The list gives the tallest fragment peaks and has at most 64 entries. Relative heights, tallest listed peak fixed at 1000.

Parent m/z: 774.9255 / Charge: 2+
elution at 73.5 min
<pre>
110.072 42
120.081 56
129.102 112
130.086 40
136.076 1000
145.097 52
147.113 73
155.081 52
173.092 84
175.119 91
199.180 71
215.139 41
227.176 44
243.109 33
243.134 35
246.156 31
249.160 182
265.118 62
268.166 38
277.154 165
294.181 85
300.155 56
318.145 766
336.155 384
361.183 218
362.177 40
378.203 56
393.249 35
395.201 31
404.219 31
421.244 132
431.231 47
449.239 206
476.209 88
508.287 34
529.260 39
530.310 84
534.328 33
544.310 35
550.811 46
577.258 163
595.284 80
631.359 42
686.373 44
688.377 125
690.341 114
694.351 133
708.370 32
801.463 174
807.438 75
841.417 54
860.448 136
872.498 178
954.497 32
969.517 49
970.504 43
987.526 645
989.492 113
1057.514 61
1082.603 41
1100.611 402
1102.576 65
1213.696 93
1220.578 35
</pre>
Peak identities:
147.113: y1
294.181: y2
393.249: y3
530.310: y4
631.359: y5
688.377: y6
801.463: y7
872.498: y8
987.526: y9
1100.611: y10
550.811: y10++
1213.696: y11
173.092: b2
336.155: b3
449.239: b4
129.102: y1-H2O
130.086: y1-NH3
277.154: y2-NH3
969.517: y9-H2O
970.504: y9-NH3
1082.603: y10-H2O
155.081: b2-H2O
318.145: b3-H2O
431.231: b4-H2O
544.310: b5-H2O
145.097: a2
421.244: a4
199.180: internal LL-CO
227.176: internal LL
265.118: internal TY
300.155: internal LN[Deamidated]A
378.203: internal TYL
395.201: internal GTHV
110.072: immonium H
120.081: immonium F
136.076: immonium Y
Assignment: ATYLLN[Deamidated]ALGTHVFK 0.99
Modified residues: deamidation on N6
Chemical formula: C73H113N17O20
Mass error: +1.1 ppm
Bond coverage: 12 of 13
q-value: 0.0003
Stretches of unproven order: A1-T2

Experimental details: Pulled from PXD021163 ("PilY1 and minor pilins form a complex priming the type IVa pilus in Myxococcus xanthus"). The sample originates from Myxococcus xanthus DK 1622. The sample: strain: DK1622 derivative. Digestion of the proteins employed trypsin. The instrument was Q Exactive.